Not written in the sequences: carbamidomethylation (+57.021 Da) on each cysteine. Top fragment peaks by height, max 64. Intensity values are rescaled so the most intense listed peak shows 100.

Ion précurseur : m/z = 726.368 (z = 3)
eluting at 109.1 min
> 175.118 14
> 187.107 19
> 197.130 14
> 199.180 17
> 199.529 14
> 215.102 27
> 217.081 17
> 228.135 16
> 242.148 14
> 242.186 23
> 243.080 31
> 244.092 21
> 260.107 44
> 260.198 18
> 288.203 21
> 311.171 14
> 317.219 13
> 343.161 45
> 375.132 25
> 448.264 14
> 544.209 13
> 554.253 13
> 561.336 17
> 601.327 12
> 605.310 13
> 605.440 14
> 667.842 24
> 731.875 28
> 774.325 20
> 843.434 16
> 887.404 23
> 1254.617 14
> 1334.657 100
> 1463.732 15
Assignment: MQDVQLKPGGYHVM[Oxidation]LM[Oxidation]GLK
Match probability: 85%
Formula: C95H157N25O27S3 | Monoisotopic mass: 2176.0843 Da | Matched intensity: 63% | Protein match: Copper chaperone PCu(A)C (Rmet_0137, Q1LS53) | Protein positions: 97-115 | Neutral mass: 2176.082 Da
Ion assignments: 260.198 is y(2), 317.219 is y(3), 1334.657 is y(12), 667.842 is y(12)^2, 731.875 is y(13)^2, 260.107 is b(2), 375.132 is b(3), 843.434 is b(7), 242.186 is y(2)-H2O, 243.080 is b(2)-NH3, 187.107 is int DV-CO, 215.102 is int DV, 228.135 is int VQ, 242.148 is int QL, 244.092 is int QD, 343.161 is int QDV

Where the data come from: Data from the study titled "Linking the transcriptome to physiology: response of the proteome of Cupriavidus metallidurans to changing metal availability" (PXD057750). Organism of origin: Cupriavidus metallidurans CH34. Sample conditions: medium: Tris-buffered mineral salt medium with sodium gluconate. The proteins had been digested by trypsin. Data were collected with HCD fragmentation on Orbitrap Exploris 480.